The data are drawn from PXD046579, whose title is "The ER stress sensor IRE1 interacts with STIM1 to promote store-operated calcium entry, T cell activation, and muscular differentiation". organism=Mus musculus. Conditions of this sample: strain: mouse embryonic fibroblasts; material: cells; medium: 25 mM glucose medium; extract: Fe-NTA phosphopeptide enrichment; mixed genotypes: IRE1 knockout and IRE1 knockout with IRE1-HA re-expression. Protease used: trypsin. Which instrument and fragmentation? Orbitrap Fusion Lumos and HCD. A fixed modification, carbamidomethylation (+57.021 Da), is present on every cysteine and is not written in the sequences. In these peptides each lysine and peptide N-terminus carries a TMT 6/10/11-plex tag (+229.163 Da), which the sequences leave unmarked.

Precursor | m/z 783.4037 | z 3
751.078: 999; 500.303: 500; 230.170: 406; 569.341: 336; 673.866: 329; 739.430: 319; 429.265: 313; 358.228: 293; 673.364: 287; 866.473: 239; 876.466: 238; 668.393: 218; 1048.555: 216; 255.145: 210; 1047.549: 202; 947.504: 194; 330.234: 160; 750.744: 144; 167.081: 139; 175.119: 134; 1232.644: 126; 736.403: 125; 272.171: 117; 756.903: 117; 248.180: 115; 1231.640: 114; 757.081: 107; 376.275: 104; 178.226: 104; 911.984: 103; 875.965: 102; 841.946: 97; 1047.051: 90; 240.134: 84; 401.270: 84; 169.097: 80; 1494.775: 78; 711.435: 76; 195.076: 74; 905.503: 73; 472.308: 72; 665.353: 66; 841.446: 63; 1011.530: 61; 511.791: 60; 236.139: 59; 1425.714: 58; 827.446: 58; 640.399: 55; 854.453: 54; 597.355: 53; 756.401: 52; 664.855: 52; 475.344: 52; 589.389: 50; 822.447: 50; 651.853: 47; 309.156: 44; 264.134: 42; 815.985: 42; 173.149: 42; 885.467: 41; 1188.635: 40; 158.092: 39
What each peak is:
158.092	y1-NH3
169.097	int AP
175.119	y1
230.170	whole tag
240.134	int AAP
255.145	y2-NH3
272.171	y2
330.234	a1
358.228	b1
401.270	a2
429.265	b2
472.308	a3
500.303	b3
511.791	y9++
569.341	y5
597.355	b4
640.399	a5
664.855	y12-NH3++
665.353	y12-NH3++ 13C
668.393	b5
673.364	y12++
673.866	y12++ 13C
711.435	a6
739.430	b6
750.744	prec-H3PO4+++
756.401	y14-H3PO4++
827.446	y16-H3PO4++
841.446	b15-H3PO4++
841.946	b15-H3PO4++ 13C
866.473	y8
875.965	y17-H3PO4++
905.503	b8-H3PO4
1231.640	y11-NH3
1232.644	y11-NH3 13C
Putative peptide: QAAPAAPS[Phospho]PPERPAEPVTPR, near certain
Modified residues: phosphorylation on S8
Observed mass: 2347.189 Da